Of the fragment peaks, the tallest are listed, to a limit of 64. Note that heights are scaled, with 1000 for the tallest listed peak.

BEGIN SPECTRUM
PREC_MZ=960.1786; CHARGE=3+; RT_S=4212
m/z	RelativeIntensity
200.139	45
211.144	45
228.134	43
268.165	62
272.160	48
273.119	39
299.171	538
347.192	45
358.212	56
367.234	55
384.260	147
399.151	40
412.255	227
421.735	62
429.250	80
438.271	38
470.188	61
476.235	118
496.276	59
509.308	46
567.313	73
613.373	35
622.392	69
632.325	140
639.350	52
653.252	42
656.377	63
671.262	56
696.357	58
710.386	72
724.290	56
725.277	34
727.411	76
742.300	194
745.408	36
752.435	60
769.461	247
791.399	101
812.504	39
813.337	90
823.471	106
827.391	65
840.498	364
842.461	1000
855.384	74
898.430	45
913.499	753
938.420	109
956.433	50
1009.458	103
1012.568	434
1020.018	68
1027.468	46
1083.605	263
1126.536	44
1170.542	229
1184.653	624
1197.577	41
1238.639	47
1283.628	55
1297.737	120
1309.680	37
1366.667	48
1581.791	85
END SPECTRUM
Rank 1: ALNLPLFAPDN[Deamidated]AASNAITAVAPLGVEAEK
ID confidence: strong, 95%
Intensity explained: 78%
Cleavages seen: 18 of 28
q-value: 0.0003
From protein: Soluble hydrogenase 42 kD subunit (sll1559, P74281)
Taxon: Synechocystis sp.
Precursor neutral mass: 2877.514 Da
Order not fixed by the main ion series: A1-N3, P9-A12, S14-A16, G24-V25, A27-K29
Marked peaks: int. LN-CO (200.139); int. LP (211.144); int. LN (228.134); int. VAP (268.165); int. TAV (272.160); int. ASN (273.119); b_3 (299.171); y_3 (347.192); int. PLF (358.212); int. PLGV (367.234); a_4 (384.260); int. APDN[Deamidated] (399.151); b_4 (412.255); y_8++ (421.735); int. PLFA (429.250); int. LNLP (438.271); int. PDN[Deamidated]AA (470.188); y_4 (476.235); int. PLGVE (496.276); b_5 (509.308); int. PLGVEA (567.313); b_6 (622.392); y_6 (632.325); y_7 (745.408); b_7-NH3 (752.435); b_7 (769.461); a_8 (812.504); b_8-NH3 (823.471); b_8 (840.498); y_8 (842.461); y_9 (913.499); y_10 (1012.568); y_21++ (1020.018); y_11 (1083.605); y_12 (1184.653); b_12 (1238.639); y_13 (1297.737); b_13 (1309.680); b_16 (1581.791)

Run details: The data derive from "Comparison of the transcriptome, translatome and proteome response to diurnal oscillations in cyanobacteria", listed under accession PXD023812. The sample was obtained from Synechocystis sp. PCC 6803 substr. GT-I. Recorded for this sample: strain: PCC 6803 substrain GT-I; material: cells; medium: BG-11; setting: turbidostat photobioreactor, artificial day-night light regime, 7% CO2. Digested with trypsin. Fragmentation: HCD; instrument: Q Exactive HF.